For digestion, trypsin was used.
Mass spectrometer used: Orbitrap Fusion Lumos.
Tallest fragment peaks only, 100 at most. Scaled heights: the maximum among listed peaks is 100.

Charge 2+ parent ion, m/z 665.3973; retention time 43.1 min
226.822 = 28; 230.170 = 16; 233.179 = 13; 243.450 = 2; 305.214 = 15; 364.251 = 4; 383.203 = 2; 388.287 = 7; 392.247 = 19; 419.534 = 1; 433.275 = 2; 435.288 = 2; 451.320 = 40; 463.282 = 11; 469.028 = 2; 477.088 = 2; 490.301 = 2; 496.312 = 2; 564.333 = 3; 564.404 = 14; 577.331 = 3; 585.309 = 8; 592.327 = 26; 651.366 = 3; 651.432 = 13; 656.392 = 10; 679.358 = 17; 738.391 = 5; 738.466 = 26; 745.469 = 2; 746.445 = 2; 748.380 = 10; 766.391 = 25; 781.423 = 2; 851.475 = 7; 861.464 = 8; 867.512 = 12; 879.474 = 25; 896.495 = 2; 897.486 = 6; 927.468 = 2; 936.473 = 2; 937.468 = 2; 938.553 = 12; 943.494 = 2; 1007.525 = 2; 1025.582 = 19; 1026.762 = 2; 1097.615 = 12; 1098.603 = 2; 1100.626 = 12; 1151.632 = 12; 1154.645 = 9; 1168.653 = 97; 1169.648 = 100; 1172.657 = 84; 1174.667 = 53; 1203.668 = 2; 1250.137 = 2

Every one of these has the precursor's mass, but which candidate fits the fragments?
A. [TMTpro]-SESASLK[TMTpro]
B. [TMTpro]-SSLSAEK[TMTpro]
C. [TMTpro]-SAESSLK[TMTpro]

C, peptide [TMTpro]-SAESSLK[TMTpro]. In terms of matched b and y ions, the counts are 8 for A, 4 for B and 12 for C.

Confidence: strong
Fragment assignments: tag ion (305.214), a1 (364.251), b1 (392.247), a2 (435.288), y1 (451.320), b2 (463.282), a3 (564.333), y2 (564.404), b3 (592.327), a4 (651.366), y3 (651.432), precursor-18^2 (656.392), b4 (679.358), a5 (738.391), y4 (738.466), b5-18 (748.380), b5 (766.391), a6 (851.475), b6-18 (861.464), y5 (867.512), b6 (879.474), y6 (938.553)